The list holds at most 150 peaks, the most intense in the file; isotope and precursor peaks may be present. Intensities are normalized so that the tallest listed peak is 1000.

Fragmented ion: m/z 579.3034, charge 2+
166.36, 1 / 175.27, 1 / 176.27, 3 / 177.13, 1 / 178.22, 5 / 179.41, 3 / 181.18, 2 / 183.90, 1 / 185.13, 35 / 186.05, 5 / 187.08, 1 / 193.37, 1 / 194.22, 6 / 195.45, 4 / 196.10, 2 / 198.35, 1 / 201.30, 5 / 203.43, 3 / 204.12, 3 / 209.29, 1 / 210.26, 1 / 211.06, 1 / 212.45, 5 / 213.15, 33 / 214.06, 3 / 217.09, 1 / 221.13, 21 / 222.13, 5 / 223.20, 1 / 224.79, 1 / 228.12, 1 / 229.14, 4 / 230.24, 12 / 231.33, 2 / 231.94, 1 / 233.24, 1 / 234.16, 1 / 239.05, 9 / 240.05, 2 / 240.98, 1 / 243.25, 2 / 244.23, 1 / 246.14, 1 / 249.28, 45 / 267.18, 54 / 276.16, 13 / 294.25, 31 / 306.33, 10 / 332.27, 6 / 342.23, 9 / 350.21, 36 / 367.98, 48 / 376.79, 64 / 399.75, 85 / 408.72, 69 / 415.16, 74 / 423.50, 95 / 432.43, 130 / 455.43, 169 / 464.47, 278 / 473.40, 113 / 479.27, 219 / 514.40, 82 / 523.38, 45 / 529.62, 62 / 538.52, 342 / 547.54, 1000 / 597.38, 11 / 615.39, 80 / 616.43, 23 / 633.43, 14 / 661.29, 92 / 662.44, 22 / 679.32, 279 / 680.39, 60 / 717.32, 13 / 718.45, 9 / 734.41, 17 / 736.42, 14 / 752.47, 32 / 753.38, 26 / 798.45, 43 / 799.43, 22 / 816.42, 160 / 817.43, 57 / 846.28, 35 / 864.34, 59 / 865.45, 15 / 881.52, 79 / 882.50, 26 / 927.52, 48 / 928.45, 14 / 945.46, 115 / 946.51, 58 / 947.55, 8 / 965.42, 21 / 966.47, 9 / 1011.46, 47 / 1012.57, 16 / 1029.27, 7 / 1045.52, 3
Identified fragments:
294.25 → y2
679.32 → y6
816.42 → y7
408.72 → y7^2
945.46 → y8
473.40 → y8^2
213.15 → b2
864.34 → b8
1011.46 → b9
798.45 → y7-H2O
399.75 → y7-H2O^2
927.52 → y8-H2O
464.47 → y8-H2O^2
185.13 → a2
479.27 → y4 or b4
661.29 → b6-H2O or y6-H2O
680.39 → y6 M+1
817.43 → y7 M+1
865.45 → b8 M+1
946.51 → y8 M+1
1012.57 → b9 M+1
Possible sequences:
- LVEHTVGQM(+15.99)K, probability 99%
Formula: C49H84N14O16S
Theoretical neutral mass: 1156.5910 Da
Precursor mass error: +1.0 ppm
Protein: Methyl-accepting chemotaxis protein TlpB (tlpB, P39217)
Position in protein: 444-453
Species: Bacillus subtilis
Neutral mass: 1156.592 Da

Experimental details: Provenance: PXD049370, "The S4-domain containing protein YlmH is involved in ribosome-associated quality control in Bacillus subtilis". The specimen is from Bacillus subtilis subsp. subtilis str. 168. Conditions of this sample: strain: 168; material: cells; medium: LB; extract: anti-FLAG affinity pull-down, in-gel tryptic digest. The digestion used trypsin. What were the spectra measured on? Q Exactive Plus. MS2 resolution: low (0.5 m/z tolerance).